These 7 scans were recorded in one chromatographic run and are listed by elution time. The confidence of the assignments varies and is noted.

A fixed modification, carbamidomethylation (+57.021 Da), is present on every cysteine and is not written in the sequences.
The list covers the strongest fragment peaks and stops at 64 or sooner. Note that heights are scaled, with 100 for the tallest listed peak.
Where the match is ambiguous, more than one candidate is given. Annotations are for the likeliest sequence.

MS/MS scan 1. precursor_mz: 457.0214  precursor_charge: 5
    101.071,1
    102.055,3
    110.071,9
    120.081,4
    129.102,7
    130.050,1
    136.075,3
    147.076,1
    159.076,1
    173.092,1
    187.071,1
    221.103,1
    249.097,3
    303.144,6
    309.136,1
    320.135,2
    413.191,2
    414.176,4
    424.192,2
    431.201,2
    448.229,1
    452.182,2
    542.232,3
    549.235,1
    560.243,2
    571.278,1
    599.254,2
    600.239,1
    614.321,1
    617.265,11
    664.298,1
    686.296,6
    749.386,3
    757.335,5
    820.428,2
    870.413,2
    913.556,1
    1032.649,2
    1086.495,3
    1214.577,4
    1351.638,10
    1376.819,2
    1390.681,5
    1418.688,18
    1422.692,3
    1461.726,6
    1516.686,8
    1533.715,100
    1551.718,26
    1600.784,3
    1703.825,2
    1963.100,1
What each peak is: 303.144: y2 | 431.201: y3 | 560.243: y4 | 617.265: y5 | 309.136: y5++ | 1551.718: b13 | 413.191: y3-H2O | 414.176: y3-NH3 | 542.232: y4-H2O | 599.254: y5-H2O | 600.239: y5-NH3 | 320.135: b3-H2O | 448.229: b4-H2O | 664.298: b6-H2O | 1418.688: b12-H2O | 1533.715: b13-H2O | 1703.825: b15-H2O | 102.055: a1 | 173.092: a2 | 159.076: internal-GE-CO | 187.071: internal-GE | 549.235: internal-RYND | 101.071: immonium Q | 110.071: immonium H | 120.081: immonium F | 136.075: immonium Y
Proposed sequence: EAHKSEIAHRYNDLGEQHF
Assignment confidence: 90%
Calculated monoisotopic mass: 2280.0672 Da
Precursor error: +1.5 ppm
Protein: Albumin (Alb, P07724)
Stretches of unproven order: E1-D13, H18-F19

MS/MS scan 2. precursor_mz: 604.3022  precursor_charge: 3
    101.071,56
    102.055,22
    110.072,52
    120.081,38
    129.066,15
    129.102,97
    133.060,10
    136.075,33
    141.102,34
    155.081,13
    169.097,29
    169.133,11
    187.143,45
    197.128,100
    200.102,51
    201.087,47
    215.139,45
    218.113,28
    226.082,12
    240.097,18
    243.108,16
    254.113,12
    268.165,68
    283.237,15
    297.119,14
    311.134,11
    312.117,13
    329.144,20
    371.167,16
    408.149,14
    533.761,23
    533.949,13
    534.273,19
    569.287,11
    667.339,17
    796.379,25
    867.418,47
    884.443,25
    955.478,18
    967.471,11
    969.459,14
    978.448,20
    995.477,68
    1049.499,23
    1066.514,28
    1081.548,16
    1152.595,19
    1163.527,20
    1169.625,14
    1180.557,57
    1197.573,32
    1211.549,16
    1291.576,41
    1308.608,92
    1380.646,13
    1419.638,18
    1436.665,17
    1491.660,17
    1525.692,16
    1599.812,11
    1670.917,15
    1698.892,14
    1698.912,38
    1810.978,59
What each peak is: 218.113: y2 | 215.139: b2 | 1081.548: b11 | 1152.595: b12 | 200.102: y2-H2O | 201.087: y2-NH3 | 329.144: y3-NH3 | 197.128: b2-H2O | 268.165: b3-H2O | 667.339: b14-H2O++ | 187.143: a2 | 371.167: internal-NQQ | 101.071: immonium Q | 102.055: immonium E
Proposed sequence: LTAPPGSKEAEAQANQQA
Assignment confidence: 60%

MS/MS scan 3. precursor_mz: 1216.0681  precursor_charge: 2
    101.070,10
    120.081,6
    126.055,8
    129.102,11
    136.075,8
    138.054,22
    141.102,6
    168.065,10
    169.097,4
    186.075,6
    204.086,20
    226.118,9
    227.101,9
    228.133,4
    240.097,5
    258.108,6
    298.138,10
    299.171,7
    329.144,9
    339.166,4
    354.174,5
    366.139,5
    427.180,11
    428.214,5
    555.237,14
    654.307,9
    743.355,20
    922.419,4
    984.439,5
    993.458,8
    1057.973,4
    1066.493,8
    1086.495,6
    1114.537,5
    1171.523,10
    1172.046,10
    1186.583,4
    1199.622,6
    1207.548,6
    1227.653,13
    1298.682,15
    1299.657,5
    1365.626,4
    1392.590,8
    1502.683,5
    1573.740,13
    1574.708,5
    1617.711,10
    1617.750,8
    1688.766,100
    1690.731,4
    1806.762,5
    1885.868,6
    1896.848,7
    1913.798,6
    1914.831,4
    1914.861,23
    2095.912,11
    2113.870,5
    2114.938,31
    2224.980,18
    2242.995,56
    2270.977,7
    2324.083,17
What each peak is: 743.355: y7 | 169.097: b2 | 354.174: b4 | 1227.653: b12 | 1298.682: b13 | 1573.740: b15 | 1688.766: b16 | 1914.861: b18 | 993.458: b19++ | 2114.938: b20 | 1057.973: b20++ | 2242.995: b21 | 299.171: y3-H2O | 428.214: y4-H2O | 1896.848: b18-H2O | 984.439: b19-H2O++ | 2224.980: b21-H2O | 141.102: a2 | 1207.548: precursor-NH3++ | 226.118: internal-PQ | 227.101: internal-PE | 228.133: internal-QV | 240.097: internal-EQ-H2O | 258.108: internal-EQ | 298.138: internal-PEA | 329.144: internal-AEQ | 427.180: internal-PEAE | 555.237: internal-PEAEQ | 654.307: internal-PEAEQV | 101.070: immonium Q | 120.081: immonium F
Proposed sequence: APQGTGLGFRELACDDPEAEQVA
Assignment confidence: 99%
Calculated monoisotopic mass: 2430.1122 Da
Precursor error: +3.9 ppm
Protein: Alpha-2-HS-glycoprotein (Ahsg, P29699)
Stretches of unproven order: A1-P2, Q3-G4, T5-L12, C14-D15, P17-E18, V22-A23

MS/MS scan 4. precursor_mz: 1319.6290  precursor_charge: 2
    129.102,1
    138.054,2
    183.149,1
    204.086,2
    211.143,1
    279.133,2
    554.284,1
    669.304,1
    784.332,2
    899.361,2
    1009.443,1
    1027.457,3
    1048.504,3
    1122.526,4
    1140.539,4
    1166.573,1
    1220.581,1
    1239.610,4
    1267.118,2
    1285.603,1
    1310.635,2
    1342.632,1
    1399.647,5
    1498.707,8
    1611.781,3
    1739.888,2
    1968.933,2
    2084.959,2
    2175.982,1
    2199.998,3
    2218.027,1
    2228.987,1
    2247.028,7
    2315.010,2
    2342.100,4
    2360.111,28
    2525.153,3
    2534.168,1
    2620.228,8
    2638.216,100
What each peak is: 279.133: y2 | 1122.526: y9 | 1285.603: y10 | 1342.632: y11 | 1399.647: y12 | 1498.707: y13 | 1611.781: y14 | 1739.888: y15 | 2084.959: y18 | 2199.998: y19 | 2315.010: y20 | 2525.153: y22 | 211.143: b2 | 554.284: b5 | 669.304: b6 | 784.332: b7 | 899.361: b8 | 1027.457: b9 | 1140.539: b10 | 1239.610: b11 | 2175.982: b19 | 2247.028: b20 | 2360.111: b21 | 1009.443: b9-H2O | 2228.987: b20-H2O | 2342.100: b21-H2O | 1220.581: b22-NH3++ | 183.149: a2 | 1310.635: precursor-H2O++
Proposed sequence: LPLDDDDDKIVGGYTCQRNALPY
Assignment confidence: 99%
Calculated monoisotopic mass: 2637.2381 Da
Precursor error: +2.0 ppm
Protein: trypsin (Prss3b, Q9CPN9)
Stretches of unproven order: T15-N19, P22-Y23

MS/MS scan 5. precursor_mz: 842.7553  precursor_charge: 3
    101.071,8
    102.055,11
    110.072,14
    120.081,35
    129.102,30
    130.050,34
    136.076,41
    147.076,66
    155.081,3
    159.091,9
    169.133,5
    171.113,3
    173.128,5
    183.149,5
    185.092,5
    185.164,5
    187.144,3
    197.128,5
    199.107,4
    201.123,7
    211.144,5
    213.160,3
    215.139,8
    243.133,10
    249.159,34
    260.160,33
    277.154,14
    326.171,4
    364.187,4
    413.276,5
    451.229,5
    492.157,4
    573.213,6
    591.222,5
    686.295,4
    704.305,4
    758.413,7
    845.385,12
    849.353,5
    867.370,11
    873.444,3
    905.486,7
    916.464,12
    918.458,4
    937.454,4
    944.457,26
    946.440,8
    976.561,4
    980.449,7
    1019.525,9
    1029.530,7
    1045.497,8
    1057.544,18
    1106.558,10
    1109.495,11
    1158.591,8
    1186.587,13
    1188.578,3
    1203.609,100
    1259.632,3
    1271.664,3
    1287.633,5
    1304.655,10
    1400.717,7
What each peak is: 147.076: y1 | 260.160: y2 | 758.413: y6 | 905.486: y7 | 1019.525: y8 | 1106.558: y9 | 1203.609: y10 | 1304.655: y11 | 277.154: b2 | 364.187: b3 | 867.370: b8 | 980.449: b9 | 1109.495: b10 | 130.050: y1-NH3 | 243.133: y2-NH3 | 1186.587: y10-NH3 | 1287.633: y11-NH3 | 1400.717: y12-NH3 | 849.353: b8-H2O | 249.159: a2 | 171.113: internal-TP-CO | 185.092: internal-PS | 185.164: internal-VI-CO | 187.144: internal-LT-CO | 197.128: internal-LT-H2O | 199.107: internal-TP | 213.160: internal-VI | 215.139: internal-LT | 101.071: immonium Q | 102.055: immonium E | 120.081: immonium F | 136.076: immonium Y
Proposed sequence: LYSSSDDVIELTPSNFNREVIQ
Assignment confidence: 99%
Calculated monoisotopic mass: 2525.2286 Da
Precursor error: +6.1 ppm
Protein: Protein disulfide-isomerase A6 (Pdia6, Q922R8)
Stretches of unproven order: L1-Y2, S4-V8, N17-V20

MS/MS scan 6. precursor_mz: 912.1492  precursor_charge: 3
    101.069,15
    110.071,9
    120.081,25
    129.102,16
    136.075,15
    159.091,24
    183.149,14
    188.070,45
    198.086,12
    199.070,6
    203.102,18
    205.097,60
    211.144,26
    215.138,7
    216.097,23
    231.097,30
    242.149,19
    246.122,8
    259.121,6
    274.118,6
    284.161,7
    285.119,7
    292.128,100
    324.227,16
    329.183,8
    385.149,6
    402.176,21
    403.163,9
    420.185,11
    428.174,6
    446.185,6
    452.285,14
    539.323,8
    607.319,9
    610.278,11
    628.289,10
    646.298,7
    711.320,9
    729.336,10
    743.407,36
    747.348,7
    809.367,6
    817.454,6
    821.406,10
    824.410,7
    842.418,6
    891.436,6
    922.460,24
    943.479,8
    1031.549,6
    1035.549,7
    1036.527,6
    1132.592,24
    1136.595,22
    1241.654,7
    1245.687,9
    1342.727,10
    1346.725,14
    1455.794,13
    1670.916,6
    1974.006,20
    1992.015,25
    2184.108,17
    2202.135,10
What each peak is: 205.097: y1 | 292.128: y2 | 420.185: y3 | 743.407: y6 | 231.097: b2 | 446.185: b4 | 646.298: b6 | 747.348: b7 | 891.436: b16++ | 1992.015: b18 | 2202.135: b20 | 274.118: y2-H2O | 402.176: y3-H2O | 403.163: y3-NH3 | 1136.595: y20-NH3++ | 428.174: b4-H2O | 628.289: b6-H2O | 729.336: b7-H2O | 842.418: b8-H2O | 943.479: b9-H2O | 1974.006: b18-H2O | 1036.527: b19-NH3++ | 2184.108: b20-H2O | 203.102: a2 | 183.149: internal-LP-CO | 198.086: internal-SQ-H2O | 211.144: internal-LP | 215.138: internal-LT | 216.097: internal-SQ | 242.149: internal-LQ | 324.227: internal-LPL | 329.183: internal-QSL | 452.285: internal-PLLQ | 101.069: immonium Q | 110.071: immonium H | 159.091: immonium W
Proposed sequence: TESQSLTLTDVENLHLPLPLLQSW
Assignment confidence: 90%
Calculated monoisotopic mass: 2733.4225 Da
Precursor error: +1.2 ppm
Protein: Beta-casein (CSN2, P02666)
Stretches of unproven order: T1-E2, S3-Q4, S5-L6, L8-L16, P17-L18, P19-L20

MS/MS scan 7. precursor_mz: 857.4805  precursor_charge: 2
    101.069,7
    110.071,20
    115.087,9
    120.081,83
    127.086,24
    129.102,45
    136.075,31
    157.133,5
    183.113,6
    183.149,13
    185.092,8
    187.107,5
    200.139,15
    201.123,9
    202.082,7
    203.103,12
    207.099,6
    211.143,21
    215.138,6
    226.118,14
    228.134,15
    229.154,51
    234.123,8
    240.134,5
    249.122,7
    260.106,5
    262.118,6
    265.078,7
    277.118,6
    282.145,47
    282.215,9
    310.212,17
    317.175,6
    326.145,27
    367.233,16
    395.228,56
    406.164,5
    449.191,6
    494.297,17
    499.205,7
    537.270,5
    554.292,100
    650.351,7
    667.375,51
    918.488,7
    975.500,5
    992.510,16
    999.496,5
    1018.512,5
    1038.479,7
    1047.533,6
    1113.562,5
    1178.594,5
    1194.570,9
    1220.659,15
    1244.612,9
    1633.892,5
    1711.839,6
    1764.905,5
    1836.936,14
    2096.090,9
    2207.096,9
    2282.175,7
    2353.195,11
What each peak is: 229.154: y2 | 554.292: y6 | 667.375: y7 | 1220.659: y12 | 185.092: b2 | 282.145: b3 | 395.228: b4 | 494.297: b5 | 211.143: y2-H2O | 537.270: y6-NH3 | 650.351: y7-NH3 | 992.510: y10-H2O | 367.233: a4 | 310.212: internal-PLV | 326.145: internal-PGGN | 101.069: immonium Q
Proposed sequence: (ac)-AAPLVPLSQQIPGGNPL
Assignment confidence: 90%
Calculated monoisotopic mass: 1712.9461 Da
Precursor error: +0.2 ppm
Protein: Epidermal growth factor receptor substrate 15-like 1 (Eps15l1, Q60902)
Stretches of unproven order: A1-A2, P6-Q10, P12-N15, P16-L17

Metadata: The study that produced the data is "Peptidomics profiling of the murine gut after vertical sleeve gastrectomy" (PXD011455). The specimen is from Mus musculus. The study asks whether raised plasma GLP-1 and PYY after bariatric surgery come from changes in gut hormone production. Peptides were profiled in stomach, intestinal regions and pancreas of mice after vertical sleeve gastrectomy or sham surgery. Recorded for this sample: extract: 80% acetonitrile supernatant, HLB solid phase extraction, reduced and alkylated peptides. The peptides were analyzed without enzymatic digestion. Note that the instrument was Q Exactive.